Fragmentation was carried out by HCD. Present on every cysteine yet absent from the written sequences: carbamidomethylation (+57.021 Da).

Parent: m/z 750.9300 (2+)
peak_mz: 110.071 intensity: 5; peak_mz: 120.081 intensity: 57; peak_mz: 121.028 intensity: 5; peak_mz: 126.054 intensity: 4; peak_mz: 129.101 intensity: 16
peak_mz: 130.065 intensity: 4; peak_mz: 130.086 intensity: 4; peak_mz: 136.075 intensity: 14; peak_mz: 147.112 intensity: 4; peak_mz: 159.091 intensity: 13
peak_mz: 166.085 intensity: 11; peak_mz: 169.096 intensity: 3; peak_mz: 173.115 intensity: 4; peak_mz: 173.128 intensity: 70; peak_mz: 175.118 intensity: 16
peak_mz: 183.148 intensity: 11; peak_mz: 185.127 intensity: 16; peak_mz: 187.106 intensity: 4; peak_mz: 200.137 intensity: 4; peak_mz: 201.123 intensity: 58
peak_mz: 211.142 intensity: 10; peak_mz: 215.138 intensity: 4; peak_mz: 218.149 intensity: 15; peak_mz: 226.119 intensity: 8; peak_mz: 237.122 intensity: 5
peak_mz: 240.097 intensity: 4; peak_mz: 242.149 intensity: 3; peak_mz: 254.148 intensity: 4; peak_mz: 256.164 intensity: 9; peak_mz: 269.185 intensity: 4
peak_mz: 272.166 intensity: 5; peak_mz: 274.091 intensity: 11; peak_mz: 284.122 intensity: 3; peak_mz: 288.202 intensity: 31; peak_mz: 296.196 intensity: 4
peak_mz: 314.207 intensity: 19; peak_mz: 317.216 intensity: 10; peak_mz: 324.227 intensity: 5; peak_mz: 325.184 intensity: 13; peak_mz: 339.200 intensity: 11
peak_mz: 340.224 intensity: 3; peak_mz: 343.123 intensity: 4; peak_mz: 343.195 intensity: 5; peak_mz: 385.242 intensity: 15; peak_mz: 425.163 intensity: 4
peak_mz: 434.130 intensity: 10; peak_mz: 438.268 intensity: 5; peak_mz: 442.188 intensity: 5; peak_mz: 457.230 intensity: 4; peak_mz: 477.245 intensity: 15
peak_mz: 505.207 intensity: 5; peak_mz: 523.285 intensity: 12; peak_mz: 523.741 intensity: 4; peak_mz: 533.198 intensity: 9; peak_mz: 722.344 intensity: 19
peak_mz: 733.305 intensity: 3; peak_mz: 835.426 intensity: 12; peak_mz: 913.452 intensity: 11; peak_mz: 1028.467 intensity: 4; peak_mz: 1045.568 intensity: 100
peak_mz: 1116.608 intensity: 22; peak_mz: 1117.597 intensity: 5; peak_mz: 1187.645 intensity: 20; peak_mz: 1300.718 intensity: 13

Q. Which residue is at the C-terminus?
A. Arginine (R).

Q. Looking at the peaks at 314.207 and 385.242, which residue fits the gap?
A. With a residue mass of 71.037, alanine (A) matches the gap of 71.035.

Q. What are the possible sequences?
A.
* TVLAAPLLMSTDLR, 0.99

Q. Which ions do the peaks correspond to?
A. y1 +R at 175.12 | y2 +L at 288.20 | y6 at 722.34 | y7 +L at 835.43 | y9 +PL at 1045.57 | y9^2 at 523.29 | y10 +A at 1116.61 | y11 +A at 1187.65 | y12 +L at 1300.72 | b2 +TV at 201.12 | b3 +L at 314.21 | b4 +A at 385.24 | b3-18 at 296.20 | b5-18 at 438.27 | a2 at 173.13 | int AP at 169.10 | int PL-28 at 183.15 | int LA at 185.13 | int PL at 211.14 | int LAA at 256.16 | int PLL at 324.23

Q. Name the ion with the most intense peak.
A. That's y9 at m/z 1045.568, in other words the last 9 residues (PLLMSTDLR), charge 1+.

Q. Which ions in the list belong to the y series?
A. y1, y2, y6, y7, y9, y10, y11 and y12.